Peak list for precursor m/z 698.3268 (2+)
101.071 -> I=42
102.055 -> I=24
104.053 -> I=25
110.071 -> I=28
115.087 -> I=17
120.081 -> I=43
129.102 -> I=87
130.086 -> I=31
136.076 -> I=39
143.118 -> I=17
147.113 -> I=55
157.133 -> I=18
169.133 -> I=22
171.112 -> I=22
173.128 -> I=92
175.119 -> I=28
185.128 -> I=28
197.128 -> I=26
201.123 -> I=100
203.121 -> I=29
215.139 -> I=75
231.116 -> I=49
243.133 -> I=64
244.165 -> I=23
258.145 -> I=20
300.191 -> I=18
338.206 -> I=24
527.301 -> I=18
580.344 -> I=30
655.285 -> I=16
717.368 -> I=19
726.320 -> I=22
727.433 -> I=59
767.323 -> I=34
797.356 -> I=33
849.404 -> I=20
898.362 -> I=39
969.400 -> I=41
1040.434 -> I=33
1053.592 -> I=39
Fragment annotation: a1 at 102.06, immonium M at 104.05, y1-18 at 129.10, y1-17 at 130.09, y1 at 147.11, a2 at 215.14, b2 at 243.13, y2-18 at 258.15, b3-18 at 338.21, y7 at 767.32, y8 at 898.36, y9 at 969.40, y10 at 1040.43
Top candidate: ELLAAMSSGMEEK
Estimated confidence: 99%
Alternatives: nothing close
Molecular formula: C57H98N14O22S2 | Calculated monoisotopic mass: 1394.6422 Da | Error: -2.2 ppm | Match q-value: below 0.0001 | Protein match: Maestro heat-like repeat family member 1 (mroh1, A0A671WT89) | Measured neutral mass: 1394.639 Da | Order taken from the database: E1-L2, S7-E12

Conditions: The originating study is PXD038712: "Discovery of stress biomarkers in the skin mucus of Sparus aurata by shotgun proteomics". The biological material was derived from Sparus aurata. Experimental condition: material: skin mucus; treatment: hypoxia. Cleavage enzyme: trypsin. Source instrument: Q Exactive.